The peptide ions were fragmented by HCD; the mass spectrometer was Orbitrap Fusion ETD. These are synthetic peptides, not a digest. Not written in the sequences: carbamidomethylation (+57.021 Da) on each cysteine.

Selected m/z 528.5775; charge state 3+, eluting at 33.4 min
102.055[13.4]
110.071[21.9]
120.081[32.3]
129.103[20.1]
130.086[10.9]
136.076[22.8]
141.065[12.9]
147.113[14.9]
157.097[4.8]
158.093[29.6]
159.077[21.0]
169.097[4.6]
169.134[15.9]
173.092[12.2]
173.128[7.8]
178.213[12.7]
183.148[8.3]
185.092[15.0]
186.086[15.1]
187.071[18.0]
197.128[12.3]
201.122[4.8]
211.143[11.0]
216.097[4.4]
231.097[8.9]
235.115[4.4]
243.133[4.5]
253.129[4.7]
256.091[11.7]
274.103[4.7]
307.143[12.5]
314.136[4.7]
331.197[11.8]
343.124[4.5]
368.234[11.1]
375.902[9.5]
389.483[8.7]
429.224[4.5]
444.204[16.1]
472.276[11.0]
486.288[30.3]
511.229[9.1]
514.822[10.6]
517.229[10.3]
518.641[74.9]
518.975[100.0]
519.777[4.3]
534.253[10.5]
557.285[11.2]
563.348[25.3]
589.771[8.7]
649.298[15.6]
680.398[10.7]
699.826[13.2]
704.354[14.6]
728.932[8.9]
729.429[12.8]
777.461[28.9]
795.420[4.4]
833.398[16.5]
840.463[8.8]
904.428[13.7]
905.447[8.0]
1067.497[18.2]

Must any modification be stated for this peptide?
The answer is no.

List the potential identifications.
1. NATTEYAEFLHCK (0.99)

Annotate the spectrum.
120.081: imm(F); 158.093: a2; 136.076: imm(Y); 110.071: imm(H); 129.103: y1-H2O; 1067.497: y8; 833.398: y6; 444.204: y3; 649.298: y10(2+); 186.086: b2; 147.113: y1; 704.354: y5; 904.428: y7; 102.055: imm(E); 699.826: y11(2+); 307.143: y2; 557.285: y4; 130.086: y1-NH3; 534.253: y8(2+); 517.229: b5; 589.771: y9-H2O(2+)

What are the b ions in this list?
b2 and b5.

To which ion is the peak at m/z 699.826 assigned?
The ion y11(2+) accounts for m/z 699.826: the last 11 residues (TTEYAEFLHCK), charge 2+.

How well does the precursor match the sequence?
Calculation gives m/z 528.5768, hence an error of +1.3 ppm.